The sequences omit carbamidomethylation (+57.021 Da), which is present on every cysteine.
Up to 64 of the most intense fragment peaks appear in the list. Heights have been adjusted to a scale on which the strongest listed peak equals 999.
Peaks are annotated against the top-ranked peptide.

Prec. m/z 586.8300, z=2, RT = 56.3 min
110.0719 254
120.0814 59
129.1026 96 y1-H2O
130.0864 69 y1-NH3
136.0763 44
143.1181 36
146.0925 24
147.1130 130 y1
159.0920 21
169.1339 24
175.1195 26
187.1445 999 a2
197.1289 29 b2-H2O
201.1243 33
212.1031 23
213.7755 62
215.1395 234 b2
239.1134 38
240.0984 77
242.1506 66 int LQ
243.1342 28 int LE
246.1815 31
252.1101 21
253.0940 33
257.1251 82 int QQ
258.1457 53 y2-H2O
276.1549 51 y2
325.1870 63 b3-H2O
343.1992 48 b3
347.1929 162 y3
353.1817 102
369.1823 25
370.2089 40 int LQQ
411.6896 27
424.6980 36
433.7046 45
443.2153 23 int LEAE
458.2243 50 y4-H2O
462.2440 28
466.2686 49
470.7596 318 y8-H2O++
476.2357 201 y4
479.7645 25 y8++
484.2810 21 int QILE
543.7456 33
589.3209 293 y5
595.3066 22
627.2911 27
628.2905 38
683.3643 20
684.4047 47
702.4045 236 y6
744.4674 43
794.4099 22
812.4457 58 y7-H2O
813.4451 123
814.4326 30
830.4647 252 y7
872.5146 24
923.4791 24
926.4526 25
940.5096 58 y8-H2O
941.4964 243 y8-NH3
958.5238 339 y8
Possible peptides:
1) TLQQILEAEK, 0.99
PTMs: none | Elemental formula: C51H89N13O18 | Theoretical neutral mass: 1171.6449 Da | Backbone bonds with an ion: 8 of 9 | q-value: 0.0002 | Observed mass: 1171.645 Da | Order not fixed by the main ion series: T1-L2

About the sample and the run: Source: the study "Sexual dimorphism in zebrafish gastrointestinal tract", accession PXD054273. Origin (species): Danio rerio. Sample conditions: material: gastrointestinal tract. Digestion protease: trypsin. Spectra were acquired by HCD fragmentation; the instrument was Q Exactive HF.